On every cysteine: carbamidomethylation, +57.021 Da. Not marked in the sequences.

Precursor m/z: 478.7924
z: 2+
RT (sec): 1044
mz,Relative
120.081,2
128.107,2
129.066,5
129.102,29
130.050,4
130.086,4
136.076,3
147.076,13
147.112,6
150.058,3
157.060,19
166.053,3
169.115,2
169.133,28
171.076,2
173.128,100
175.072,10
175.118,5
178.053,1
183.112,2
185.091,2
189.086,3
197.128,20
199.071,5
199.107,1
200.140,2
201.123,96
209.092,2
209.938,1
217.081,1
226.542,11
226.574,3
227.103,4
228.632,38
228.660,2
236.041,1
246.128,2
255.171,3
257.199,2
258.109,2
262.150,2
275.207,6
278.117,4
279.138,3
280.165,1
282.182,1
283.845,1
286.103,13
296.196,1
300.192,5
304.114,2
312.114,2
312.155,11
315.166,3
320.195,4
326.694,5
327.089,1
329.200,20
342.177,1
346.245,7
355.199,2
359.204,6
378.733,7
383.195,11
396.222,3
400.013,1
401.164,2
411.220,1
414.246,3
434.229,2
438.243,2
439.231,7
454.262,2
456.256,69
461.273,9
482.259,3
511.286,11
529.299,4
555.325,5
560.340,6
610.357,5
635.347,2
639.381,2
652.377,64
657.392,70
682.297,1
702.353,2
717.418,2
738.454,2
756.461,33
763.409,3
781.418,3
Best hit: TVVPVDAKK
How sure: 0.99
Formula: C43H77N11O13
Precursor mass error: +0.0 ppm
Bonds covered: 7 of 8
Source protein: Acetyl-CoA carboxylase, carboxyltransferase component (Subunits alpha and beta) (Ferpe_1626, H9UDU2)
Fragment assignments:
129.102  y1-18
130.086  y1-17
147.112  y1
169.133  int. VP-28
173.128  a2
183.112  b2-18
197.128  int. VP
200.140  int. AK
201.123  b2
257.199  y2-18
275.207  y2
282.182  b3-18
296.196  int. VVP
300.192  b3
312.155  int. PVD
315.166  int. DAK
320.195  y6-18(2+)
329.200  y6(2+)
346.245  y3
378.733  y7(2+)
383.195  int. PVDA
411.220  int. VPVD
461.273  y4
511.286  int. PVDAK
560.340  y5
639.381  y6-18
657.392  y6
738.454  y7-18
756.461  y7

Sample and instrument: Sample source (organism): Fervidobacterium pennivorans DSM 9078. Sample conditions: strain: DSM 9078; genome: CP003260. Peptides were produced with trypsin as the protease. Recorded on Orbitrap Exploris 480.